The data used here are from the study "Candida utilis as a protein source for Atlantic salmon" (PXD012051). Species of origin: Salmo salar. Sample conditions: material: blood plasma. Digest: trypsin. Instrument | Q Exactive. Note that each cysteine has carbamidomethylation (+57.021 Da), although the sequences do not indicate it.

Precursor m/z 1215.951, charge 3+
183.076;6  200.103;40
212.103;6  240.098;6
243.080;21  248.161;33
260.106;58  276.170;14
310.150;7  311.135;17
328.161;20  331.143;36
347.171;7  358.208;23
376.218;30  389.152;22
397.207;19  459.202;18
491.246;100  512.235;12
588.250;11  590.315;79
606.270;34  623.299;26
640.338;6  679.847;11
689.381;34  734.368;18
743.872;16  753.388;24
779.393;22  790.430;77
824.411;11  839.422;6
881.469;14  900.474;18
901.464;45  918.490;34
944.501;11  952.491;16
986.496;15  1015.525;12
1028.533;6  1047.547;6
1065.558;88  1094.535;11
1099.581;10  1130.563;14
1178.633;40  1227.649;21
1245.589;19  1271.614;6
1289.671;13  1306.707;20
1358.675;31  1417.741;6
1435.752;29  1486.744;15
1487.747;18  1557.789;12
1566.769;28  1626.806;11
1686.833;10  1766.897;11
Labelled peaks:
m/z 243.080: b2-NH3
m/z 260.106: b2
m/z 328.161: int(QAQ)
m/z 331.143: b3
m/z 347.171: int(AQF)
m/z 358.208: int(QTK)
m/z 389.152: int(QME)
m/z 397.207: int(PLAD)
m/z 459.202: b4
m/z 512.235: int(PLADD)
m/z 606.270: b5
m/z 623.299: b11²⁺
m/z 679.847: b12²⁺
m/z 734.368: b6
m/z 743.872: b13²⁺
m/z 779.393: b14²⁺
m/z 944.501: b8
m/z 1130.563: b10
m/z 1245.589: b11
m/z 1358.675: b12
m/z 1486.744: b13
m/z 1487.747: b13 M+1
m/z 1557.789: b14
Peptide: MQAQFKPLADDLQAQMEQLFQTVVDQTKALLP
Conf.: 90%
Protein's organism: Salmo salar; Observed mass: 3644.831 Da; Peptide ends: one end was not made by the enzyme; Residues whose order the peaks leave open: M1-Q2, P7-L8, A9-D10, Q15-P32